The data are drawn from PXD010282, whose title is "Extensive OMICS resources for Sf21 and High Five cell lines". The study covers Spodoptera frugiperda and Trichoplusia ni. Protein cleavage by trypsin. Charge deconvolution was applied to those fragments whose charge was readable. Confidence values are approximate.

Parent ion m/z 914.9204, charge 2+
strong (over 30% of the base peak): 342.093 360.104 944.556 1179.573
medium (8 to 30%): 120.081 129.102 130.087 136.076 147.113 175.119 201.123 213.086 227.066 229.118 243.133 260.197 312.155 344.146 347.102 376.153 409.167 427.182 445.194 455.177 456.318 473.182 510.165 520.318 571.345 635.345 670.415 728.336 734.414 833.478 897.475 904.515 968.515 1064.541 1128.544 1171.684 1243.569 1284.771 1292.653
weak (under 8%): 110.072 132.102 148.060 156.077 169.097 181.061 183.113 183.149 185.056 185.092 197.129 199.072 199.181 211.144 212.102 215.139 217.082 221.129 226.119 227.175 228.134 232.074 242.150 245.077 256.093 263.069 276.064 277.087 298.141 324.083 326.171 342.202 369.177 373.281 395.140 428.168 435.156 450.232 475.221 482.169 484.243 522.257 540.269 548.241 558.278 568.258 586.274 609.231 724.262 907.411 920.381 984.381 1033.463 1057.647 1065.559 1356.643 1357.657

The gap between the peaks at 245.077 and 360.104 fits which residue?
The separation is 115.027, consistent with aspartate (D) at residue mass 115.027.

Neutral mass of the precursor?
Take the m/z, subtract 1.00728, multiply what remains by 2, and you get 1827.826 Da.

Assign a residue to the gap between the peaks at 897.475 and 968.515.
The match is alanine (A): gap 71.040, residue mass 71.037.

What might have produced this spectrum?
* EDDLIDC[+57.0215]AYVDM[+15.9949]LLK [confident]

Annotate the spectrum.
y1 147.113
y2 260.197
y3 373.281
y4 520.318
y5 635.345
y6 734.414
y7 897.475
y8 968.515
y9 1128.544
y10 1243.569
y11 1356.643
b2 245.077
b3 360.104
b5 586.274
y1-H2O 129.102
y1-NH3 130.087
y4-CH4SO 456.318
y5-CH4SO 571.345
y6-CH4SO 670.415
y7-CH4SO 833.478
y8-CH4SO 904.515
y9-CH4SO 1064.541
y10-CH4SO 1179.573
y11-CH4SO 1292.653
b2-H2O 227.066
b3-H2O 342.093
b4-H2O 455.177
b5-H2O 568.258
a2 217.082
a5 558.278
internal DLI 342.202
internal DDL 344.146
internal DC[+57.0215]A 347.102
internal DM[+15.9949]L 376.153
internal C[+57.0215]AY 395.140
internal VDM[+15.9949]L 475.221
internal DC[+57.0215]AY 510.165
imm Y 136.076
y11 13C 1357.657

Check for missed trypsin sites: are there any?
Zero missed sites.

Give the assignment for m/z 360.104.
That peak, m/z 360.104, is b3: the first 3 residues (EDD), charge 1+.

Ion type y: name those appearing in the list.
y1, y2, y3, y4, y5, y6, y7, y8, y9, y10 and y11.